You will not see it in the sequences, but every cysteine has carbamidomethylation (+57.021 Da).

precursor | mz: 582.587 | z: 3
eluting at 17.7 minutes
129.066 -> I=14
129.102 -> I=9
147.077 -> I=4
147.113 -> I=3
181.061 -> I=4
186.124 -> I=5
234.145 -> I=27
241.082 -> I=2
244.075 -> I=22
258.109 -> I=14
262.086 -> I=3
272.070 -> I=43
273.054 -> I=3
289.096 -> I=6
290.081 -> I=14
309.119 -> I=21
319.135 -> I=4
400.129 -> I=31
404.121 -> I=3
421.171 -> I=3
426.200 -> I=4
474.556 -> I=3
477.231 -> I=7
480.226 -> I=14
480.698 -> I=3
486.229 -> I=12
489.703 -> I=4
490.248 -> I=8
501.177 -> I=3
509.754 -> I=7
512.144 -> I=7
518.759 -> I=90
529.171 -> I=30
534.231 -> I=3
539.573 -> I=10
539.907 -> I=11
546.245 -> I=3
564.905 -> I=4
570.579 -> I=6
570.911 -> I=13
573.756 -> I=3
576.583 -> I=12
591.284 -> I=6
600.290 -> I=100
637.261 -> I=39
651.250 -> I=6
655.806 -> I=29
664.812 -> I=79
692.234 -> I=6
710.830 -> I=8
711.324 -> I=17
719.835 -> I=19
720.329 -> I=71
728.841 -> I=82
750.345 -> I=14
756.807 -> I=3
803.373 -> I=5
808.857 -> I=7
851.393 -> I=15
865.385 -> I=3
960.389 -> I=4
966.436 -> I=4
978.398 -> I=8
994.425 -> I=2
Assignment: ECQEYGKTLCQDSK [firm]
Matched intensity: 83%
Peaks accounted for: 129.102: y1-H2O; 147.113: y1; 186.124: GK internal; 234.145: y2; 258.109: QE internal; 262.086: a2; 272.070: b2-H2O; 289.096: CQ internal; 290.081: b2; 319.135: y5^2; 400.129: b3-H2O; 404.121: CQD internal; 421.171: QEY internal; 426.200: y7^2; 477.231: y4; 486.229: y12^3; 489.703: b8-H2O^2; 490.248: y8^2; 509.754: y9-H2O^2; 518.759: y9^2; 529.171: b4-H2O; 539.573: y13^3; 539.907: y13^3 iso1; 546.245: b9-H2O^2; 576.583: precursor-H2O^3; 591.284: y10-H2O^2; 600.290: y10^2; 637.261: y5; 655.806: y11-H2O^2; 664.812: y11^2; 692.234: b5-H2O; 719.835: y12-H2O^2; 720.329: y12-NH3^2; 728.841: y12^2; 750.345: y6; 756.807: b12^2; 808.857: y13^2; 851.393: y7; 978.398: b8-H2O

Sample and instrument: Recorded for this sample: run type: standard. Fragmentation | HCD. The peptides are synthetic standards.